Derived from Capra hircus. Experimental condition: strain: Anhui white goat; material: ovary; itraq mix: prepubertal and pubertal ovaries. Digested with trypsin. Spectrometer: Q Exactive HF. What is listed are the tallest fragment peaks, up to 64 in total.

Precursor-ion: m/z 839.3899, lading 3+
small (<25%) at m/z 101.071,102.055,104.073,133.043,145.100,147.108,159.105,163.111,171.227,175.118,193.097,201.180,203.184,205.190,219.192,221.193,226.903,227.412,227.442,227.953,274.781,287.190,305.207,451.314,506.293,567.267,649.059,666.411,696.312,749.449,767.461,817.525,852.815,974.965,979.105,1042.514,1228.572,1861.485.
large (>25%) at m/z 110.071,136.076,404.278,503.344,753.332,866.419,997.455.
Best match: [iTRAQ8plex]-VVYTC[Carbamidomethyl]DEGYQMLGEMNFR (confidence 0.99)
Elemental formula: C102[13C]7H166N27[15N]O34S3
Theoretical neutral mass: 2515.1489 Da
Bonds covered: 12 of 17
Order not fixed by the main ion series: C5-D6, E7-G8, Y9-Q10, M15-F17
Labelled peaks:
ion	m/z
y1+	175.118
y4+	567.267
y5+	696.312
y6+	753.332
y7+	866.419
y8+	997.455
b1+	404.278
b2+	503.344
b3+	666.411
b4+	767.461
b6+	1042.514
b8+	1228.572
b4-H2O+	749.449
imm. Q	101.071
imm. E	102.055
imm. C(cam)	133.043
imm. Y	136.076